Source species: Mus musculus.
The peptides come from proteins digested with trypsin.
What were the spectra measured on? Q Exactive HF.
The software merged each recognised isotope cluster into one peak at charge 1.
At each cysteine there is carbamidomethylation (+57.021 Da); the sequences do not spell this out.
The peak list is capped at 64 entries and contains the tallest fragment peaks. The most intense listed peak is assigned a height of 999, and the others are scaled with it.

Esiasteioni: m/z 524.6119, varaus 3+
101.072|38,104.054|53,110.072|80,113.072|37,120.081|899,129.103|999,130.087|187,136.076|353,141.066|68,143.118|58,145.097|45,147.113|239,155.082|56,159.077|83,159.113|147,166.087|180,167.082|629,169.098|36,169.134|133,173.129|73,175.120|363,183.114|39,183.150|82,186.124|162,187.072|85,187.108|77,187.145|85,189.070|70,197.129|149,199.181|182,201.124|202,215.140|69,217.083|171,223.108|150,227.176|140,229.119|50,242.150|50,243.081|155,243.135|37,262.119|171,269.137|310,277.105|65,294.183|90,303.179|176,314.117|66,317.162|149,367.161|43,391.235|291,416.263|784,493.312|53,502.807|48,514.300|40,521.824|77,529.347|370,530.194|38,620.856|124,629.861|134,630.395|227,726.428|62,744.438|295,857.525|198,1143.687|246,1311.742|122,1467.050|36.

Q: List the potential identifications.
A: (pyro)-QMADTGKLNTLLQR - 99%

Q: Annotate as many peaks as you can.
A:
imm. Q 101.072
imm. M 104.054
y1 175.120
b2 243.081
y2 303.179
b3 314.117
y3 416.263
y8(2+) 493.312
y9(2+) 521.824
y4 529.347
b5 530.194
y11-H2O(2+) 620.856
y11(2+) 629.861
y5 630.395
y6-H2O 726.428
y6 744.438
y7 857.525
y10 1143.687
y12-H2O 1311.742

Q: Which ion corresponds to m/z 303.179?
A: Ion y2 is the peak at m/z 303.179: the last 2 residues (QR), charge 1+.

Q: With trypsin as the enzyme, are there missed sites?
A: 1: after K7.

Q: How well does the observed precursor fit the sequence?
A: Theoretical m/z = 524.6119, thus error = +0.1 ppm.

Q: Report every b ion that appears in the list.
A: b2, b3 and b5.